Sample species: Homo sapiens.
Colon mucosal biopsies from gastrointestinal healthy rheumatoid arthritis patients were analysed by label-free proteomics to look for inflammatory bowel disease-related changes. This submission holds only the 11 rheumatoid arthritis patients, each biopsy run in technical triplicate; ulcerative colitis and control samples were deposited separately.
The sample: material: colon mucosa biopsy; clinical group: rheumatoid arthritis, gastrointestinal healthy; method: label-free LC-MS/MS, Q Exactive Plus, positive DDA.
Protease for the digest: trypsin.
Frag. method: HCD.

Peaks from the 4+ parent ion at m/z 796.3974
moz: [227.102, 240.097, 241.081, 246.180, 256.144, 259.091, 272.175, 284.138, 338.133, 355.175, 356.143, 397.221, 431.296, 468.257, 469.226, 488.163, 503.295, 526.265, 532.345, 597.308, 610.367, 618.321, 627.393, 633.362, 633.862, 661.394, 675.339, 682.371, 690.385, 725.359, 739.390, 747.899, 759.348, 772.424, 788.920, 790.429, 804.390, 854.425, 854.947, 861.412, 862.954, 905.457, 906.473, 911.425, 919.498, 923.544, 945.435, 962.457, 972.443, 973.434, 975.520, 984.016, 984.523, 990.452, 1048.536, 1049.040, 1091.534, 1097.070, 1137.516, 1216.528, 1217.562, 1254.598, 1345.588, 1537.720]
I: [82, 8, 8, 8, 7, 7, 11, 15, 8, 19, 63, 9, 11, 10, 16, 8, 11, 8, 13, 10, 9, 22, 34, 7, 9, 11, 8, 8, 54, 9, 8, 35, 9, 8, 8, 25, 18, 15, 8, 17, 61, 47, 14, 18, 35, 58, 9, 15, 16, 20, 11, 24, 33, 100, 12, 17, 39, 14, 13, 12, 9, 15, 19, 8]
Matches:
  KLNFN(+0.98)GEGEPEELMVDNWRPAQPLKNR	95%
Chemical formula: C139H216N40O44S
Theoretical neutral mass: 3181.5615 Da
Precursor mass error: -0.3 ppm
Order not shown by the fragments: K1-F4, M14-V15, W18-R19, P20-Q22, P23-R27
Fragment matches: 227.102 [int. EP] | 241.081 [int. EE-H2O] | 259.091 [int. EE] | 338.133 [int. EPE-H2O] | 356.143 [int. EPE] | 469.226 [int. PEEL] | 503.295 [b4] | 610.367 [y5-NH3] | 618.321 [b5] | 627.393 [y5] | 633.362 [y10²⁺] | 633.862 [y10²⁺ isotope] | 675.339 [b6] | 690.385 [y11²⁺] | 739.390 [y12-NH3²⁺] | 747.899 [y12²⁺] | 788.920 [y13-NH3²⁺] | 804.390 [b7] | 854.425 [y14-NH3²⁺] | 861.412 [b8] | 862.954 [y14²⁺] | 919.498 [y15²⁺] | 923.544 [y8] | 962.457 [a9] | 972.443 [b9-H2O] | 973.434 [b9-NH3] | 975.520 [y16-NH3²⁺] | 984.016 [y16²⁺] | 984.523 [y16²⁺ isotope] | 990.452 [b9] | 1048.536 [y17²⁺] | 1049.040 [y17²⁺ isotope] | 1097.070 [y18²⁺] | 1216.528 [b11] | 1254.598 [y21²⁺] | 1345.588 [b12]